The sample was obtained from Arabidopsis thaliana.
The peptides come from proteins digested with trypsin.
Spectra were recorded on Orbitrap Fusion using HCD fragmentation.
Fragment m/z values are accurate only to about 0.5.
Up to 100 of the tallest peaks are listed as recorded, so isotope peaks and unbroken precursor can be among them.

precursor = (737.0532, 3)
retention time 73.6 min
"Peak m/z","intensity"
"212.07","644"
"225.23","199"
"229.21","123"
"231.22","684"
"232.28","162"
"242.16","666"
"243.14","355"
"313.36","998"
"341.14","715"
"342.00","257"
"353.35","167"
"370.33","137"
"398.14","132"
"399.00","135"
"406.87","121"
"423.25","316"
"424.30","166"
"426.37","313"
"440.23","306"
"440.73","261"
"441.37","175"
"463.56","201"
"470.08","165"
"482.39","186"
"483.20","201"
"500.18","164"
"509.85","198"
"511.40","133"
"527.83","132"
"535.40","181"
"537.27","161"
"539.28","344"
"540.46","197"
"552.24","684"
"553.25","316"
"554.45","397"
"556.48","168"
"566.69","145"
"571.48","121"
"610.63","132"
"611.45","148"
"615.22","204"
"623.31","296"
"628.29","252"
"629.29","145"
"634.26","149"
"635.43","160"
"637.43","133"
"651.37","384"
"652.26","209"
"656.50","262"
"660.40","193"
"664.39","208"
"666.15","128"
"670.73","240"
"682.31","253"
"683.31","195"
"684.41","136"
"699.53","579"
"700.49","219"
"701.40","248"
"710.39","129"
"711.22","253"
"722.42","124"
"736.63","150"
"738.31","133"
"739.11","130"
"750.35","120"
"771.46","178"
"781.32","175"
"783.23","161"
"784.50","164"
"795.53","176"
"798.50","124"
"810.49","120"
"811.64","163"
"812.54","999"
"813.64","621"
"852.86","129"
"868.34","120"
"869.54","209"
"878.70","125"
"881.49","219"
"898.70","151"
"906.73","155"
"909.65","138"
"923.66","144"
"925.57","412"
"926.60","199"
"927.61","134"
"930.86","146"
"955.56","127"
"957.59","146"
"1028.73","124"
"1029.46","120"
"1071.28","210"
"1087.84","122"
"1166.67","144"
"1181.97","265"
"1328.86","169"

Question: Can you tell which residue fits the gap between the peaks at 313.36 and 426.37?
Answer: The match is leucine or isoleucine (L/I): gap 113.01, residue mass 113.08.

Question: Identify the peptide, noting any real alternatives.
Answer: IQAIQEELQQFPNPNEVVL
Match probability: 0.99

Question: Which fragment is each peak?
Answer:
- 225.23: b2-NH3
- 231.22: y2
- 242.16: b2
- 313.36: b3
- 426.37: b4
- 554.45: b5
- 784.50: y7
- 795.53: b7-NH3
- 812.54: b7
- 813.64: b7 13C
- 881.49: y8
- 925.57: b8
- 926.60: b8 13C
- 1028.73: y9
- 1328.86: b11

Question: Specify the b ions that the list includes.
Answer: b2, b3, b4, b5, b7, b8 and b11.